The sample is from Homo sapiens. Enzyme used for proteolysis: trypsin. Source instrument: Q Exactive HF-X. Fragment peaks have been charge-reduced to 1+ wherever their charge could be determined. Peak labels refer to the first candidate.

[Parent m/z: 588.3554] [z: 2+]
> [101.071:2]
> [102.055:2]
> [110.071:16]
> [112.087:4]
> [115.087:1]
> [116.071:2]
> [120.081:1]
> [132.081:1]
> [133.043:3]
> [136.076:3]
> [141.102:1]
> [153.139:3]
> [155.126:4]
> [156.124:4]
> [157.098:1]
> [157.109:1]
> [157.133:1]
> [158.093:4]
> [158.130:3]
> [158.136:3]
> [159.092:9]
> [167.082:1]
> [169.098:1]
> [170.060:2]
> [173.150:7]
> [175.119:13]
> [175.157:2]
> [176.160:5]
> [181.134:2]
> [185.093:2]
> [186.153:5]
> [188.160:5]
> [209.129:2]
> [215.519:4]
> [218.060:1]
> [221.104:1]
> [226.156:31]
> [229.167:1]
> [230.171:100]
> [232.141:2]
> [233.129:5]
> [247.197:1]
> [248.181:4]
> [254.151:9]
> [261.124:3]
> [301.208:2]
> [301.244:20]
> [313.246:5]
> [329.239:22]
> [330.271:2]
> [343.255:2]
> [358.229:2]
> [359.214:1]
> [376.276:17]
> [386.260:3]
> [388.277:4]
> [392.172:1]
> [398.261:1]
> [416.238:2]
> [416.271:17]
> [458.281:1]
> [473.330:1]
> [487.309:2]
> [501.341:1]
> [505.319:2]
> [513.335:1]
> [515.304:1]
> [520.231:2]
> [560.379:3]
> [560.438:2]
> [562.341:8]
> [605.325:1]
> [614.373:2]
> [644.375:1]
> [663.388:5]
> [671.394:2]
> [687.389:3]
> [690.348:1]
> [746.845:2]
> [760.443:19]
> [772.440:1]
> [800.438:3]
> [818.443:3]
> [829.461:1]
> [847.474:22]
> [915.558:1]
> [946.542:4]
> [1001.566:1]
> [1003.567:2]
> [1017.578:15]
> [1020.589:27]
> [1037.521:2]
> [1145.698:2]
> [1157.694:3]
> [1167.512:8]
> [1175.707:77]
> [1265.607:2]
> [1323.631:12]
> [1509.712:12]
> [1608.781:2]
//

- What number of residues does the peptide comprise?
  7 amino acid residues.

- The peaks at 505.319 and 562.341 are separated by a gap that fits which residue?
  The two peaks differ by 57.022; this matches glycine (G), residue mass 57.021.

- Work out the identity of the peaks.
    376.276 y1+ +K(+229.16)
  505.319 y2+ +E
  562.341 y3+ +G
  663.388 y4+ +T
  760.443 y5+ +P
  847.474 y6+ +S
  329.239 b1+ +(+229.16)-V
  416.271 b2+ +S
  614.373 b4+ +PT
  671.394 b5+ +G
  800.438 b6+ +E
  487.309 y2-H2O+
  829.461 y6-H2O+
  398.261 b2-H2O+
  301.244 a1+
  388.277 a2+
  772.440 a6+
  1175.707 p+
  102.055 imm E
  230.171 intact tag

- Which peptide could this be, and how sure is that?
  (+229.16)-VSPTGEK(+229.16) (confidence 0.98)

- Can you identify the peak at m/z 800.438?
  m/z: 800.438 | Ion: b6+ | Description: the first 6 residues (VSPTGE), charge 1+

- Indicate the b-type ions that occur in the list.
  b1, b2, b4, b5 and b6.

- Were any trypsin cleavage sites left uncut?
  No missed cleavages.

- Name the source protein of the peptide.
  NADH dehydrogenase [ubiquinone] iron-sulfur protein 6, mitochondrial (NDUFS6, O75380), residues 32 to 38.